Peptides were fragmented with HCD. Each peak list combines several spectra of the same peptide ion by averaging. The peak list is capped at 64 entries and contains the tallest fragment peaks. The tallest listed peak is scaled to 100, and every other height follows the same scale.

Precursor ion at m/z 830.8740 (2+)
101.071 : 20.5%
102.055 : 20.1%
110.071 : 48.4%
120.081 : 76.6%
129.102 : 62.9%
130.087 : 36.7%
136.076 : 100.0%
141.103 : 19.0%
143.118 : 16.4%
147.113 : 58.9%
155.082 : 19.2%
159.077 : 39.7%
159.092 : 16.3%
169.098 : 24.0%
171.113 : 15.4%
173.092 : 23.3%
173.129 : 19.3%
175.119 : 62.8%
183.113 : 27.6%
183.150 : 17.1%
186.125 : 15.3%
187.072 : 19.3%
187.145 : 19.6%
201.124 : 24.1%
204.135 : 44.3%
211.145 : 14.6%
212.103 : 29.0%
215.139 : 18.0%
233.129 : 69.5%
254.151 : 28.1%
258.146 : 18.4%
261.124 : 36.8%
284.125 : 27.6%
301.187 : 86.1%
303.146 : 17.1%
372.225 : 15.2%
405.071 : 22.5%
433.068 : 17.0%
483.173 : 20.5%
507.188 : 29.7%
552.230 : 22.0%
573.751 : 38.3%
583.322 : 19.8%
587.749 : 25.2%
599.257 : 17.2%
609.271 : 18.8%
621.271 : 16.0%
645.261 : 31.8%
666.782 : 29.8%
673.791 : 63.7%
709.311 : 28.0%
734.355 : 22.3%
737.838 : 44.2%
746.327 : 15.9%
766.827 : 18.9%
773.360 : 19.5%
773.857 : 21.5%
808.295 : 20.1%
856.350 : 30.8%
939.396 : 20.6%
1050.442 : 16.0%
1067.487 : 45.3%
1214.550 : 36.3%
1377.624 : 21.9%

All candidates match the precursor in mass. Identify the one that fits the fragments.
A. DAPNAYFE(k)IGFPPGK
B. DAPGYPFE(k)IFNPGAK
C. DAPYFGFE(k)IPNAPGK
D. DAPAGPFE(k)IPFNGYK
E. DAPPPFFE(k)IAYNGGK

C, that is, DAPYFGFE(k)IPNAPGK.

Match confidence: 99%
Peaks accounted for: 120.081 imm(F), 129.102 y1-H2O, 130.087 y1-NH3, 136.076 imm(Y), 147.113 y1, 159.077 a2, 186.125 y2-H2O, 187.072 b2, 204.135 y2, 284.125 b3, 301.187 y3, 372.225 y4, 583.322 y6, 737.838 y13++, 773.360 y14++, 773.857 y14++ isotope, 1067.487 y10, 1377.624 y12